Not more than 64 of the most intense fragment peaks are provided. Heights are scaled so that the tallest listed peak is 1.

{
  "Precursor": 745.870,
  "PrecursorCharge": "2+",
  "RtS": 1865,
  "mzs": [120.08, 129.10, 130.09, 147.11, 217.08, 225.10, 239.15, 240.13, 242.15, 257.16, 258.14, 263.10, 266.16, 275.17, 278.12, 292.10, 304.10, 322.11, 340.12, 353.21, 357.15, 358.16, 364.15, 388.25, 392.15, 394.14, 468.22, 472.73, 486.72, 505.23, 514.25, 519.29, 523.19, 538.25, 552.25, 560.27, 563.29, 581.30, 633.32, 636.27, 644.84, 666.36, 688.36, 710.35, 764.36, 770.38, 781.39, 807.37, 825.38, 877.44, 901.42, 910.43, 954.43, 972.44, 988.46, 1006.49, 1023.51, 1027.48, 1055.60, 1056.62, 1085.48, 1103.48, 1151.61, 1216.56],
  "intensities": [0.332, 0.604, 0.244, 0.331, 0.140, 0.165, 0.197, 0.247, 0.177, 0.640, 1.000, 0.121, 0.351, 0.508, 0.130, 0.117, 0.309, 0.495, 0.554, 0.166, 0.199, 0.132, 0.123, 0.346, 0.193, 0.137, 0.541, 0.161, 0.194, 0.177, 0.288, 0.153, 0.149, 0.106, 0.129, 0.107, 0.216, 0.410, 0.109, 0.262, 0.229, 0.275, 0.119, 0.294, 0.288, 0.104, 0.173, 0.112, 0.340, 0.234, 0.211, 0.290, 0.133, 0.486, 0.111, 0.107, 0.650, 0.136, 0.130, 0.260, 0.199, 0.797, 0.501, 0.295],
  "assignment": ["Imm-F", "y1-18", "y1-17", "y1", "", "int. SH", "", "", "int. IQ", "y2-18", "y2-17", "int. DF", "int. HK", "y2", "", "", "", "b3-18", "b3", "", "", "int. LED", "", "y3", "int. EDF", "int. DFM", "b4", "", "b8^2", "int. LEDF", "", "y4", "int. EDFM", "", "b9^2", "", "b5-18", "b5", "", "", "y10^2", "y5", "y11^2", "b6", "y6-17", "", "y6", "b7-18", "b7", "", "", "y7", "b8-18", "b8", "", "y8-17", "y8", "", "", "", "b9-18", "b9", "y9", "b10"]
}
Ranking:
#1 DSHKLEDFMIQK: firm, 99%
Modified residues: none
Chemical formula: C65H103N17O21S
Calculated monoisotopic mass: 1489.7235 Da
Backbone bonds with an ion: 11 of 11
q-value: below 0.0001
Order taken from the database: none

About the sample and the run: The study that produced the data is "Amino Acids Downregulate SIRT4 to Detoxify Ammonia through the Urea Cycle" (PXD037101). Species sampled: Mus musculus. Experimental condition: material: liver; extract: carbamyl-lysine peptide immunoenrichment. The peptides come from proteins digested with trypsin. Precursors were fragmented using HCD; instrument: Orbitrap Fusion Lumos.